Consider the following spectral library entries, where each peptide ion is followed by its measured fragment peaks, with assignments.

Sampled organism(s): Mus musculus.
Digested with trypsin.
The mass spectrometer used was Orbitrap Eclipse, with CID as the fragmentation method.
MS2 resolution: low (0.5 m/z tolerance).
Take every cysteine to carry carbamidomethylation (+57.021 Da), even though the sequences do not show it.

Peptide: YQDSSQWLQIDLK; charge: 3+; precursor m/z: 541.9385
233.15 8
260.17 9 y2
261.14 27
262.13 4
303.21 5
346.16 12 b6-H2O 2+
355.15 6 b6 2+
365.23 10 y6 2+
365.57 6
375.22 6 y3
427.28 4
428.12 5
446.00 5
448.18 6 b7 2+
454.93 84
455.36 49
455.78 11
458.24 12 y7 2+
469.98 5
479.11 6
480.57 8
485.03 4
488.27 16 y4
490.65 6
494.06 5 b4
496.31 5
499.43 4
501.09 10
504.70 47 b8 2+
505.20 12
505.75 8
508.26 4
521.91 7
522.26 6 y8 2+
523.35 5
524.03 27
525.13 6
525.67 5
530.01 10
532.69 4
533.01 5
535.58 5
536.59 5
568.61 4
576.67 4
582.35 4
616.38 40 y5
617.42 5 y5 M+1
624.30 5
625.23 7 b10 2+
625.76 5
681.87 100
682.36 66
682.88 20
683.33 15
706.39 4
709.24 14 b6
729.38 19 y6
739.31 8 b12 2+
739.79 5
895.29 18 b7
896.36 8 b7 M+1
915.58 10 y7
916.67 4 y7 M+1
Confidence in the match: almost certain